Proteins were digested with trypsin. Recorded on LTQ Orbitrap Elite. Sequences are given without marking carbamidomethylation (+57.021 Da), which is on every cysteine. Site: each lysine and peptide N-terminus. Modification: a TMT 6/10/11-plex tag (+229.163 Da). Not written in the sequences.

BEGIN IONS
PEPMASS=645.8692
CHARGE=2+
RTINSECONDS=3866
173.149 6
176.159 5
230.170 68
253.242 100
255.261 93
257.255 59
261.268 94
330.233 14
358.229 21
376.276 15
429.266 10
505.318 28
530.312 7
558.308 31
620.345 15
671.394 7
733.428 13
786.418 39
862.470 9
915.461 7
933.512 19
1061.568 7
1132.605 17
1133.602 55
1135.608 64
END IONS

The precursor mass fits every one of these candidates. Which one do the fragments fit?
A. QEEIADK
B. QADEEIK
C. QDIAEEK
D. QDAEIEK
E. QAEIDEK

QAEIDEK, candidate E. Matched b and y ion counts: 4 for A, 6 for B, 6 for C, 6 for D and 12 for E.

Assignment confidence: high
Peak labels: 230.170 -> whole tag, 330.233 -> a1, 358.229 -> b1, 376.276 -> y1, 429.266 -> b2, 505.318 -> y2, 530.312 -> a3, 558.308 -> b3, 620.345 -> y3, 671.394 -> b4, 733.428 -> y4, 786.418 -> b5, 862.470 -> y5, 915.461 -> b6, 933.512 -> y6